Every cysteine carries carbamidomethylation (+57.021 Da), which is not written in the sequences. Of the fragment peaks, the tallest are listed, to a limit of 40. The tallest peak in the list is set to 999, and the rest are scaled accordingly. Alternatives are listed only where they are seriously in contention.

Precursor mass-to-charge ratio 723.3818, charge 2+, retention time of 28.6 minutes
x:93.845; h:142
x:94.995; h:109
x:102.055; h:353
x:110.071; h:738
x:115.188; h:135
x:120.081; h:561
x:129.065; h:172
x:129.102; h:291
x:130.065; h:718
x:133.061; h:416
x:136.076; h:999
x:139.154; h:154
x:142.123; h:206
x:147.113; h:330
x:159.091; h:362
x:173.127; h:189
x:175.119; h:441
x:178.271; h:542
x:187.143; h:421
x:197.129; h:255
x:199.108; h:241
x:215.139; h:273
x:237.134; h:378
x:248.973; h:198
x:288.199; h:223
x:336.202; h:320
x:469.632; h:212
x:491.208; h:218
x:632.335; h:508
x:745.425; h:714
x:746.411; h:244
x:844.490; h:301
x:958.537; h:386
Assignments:
- y1, 175.119
- y2, 288.199
- y5, 632.335
- y6, 745.425
- y7, 844.490
- y8, 958.537
- b2, 215.139
- b2-H2O, 197.129
- a2, 187.143
- imm(E), 102.055
Sequences that fit:
  ITSDANVLTNELR (confident, 99%)
PTMs: none
Chemical formula: C60H104N18O23
Precursor error: -2.2 ppm
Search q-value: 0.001
Precursor neutral mass: 1444.749 Da
Order not fixed by the main ion series: I1-T2, S3-A5, T9-E11

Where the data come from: organism=Homo sapiens. Sample conditions: material: conditioned medium; strain: follower subpopulation. The proteins underwent trypsin digestion. MS instrument: Thermo Orbitrap Fusion Lumos Tribrid | fragmentation: HCD.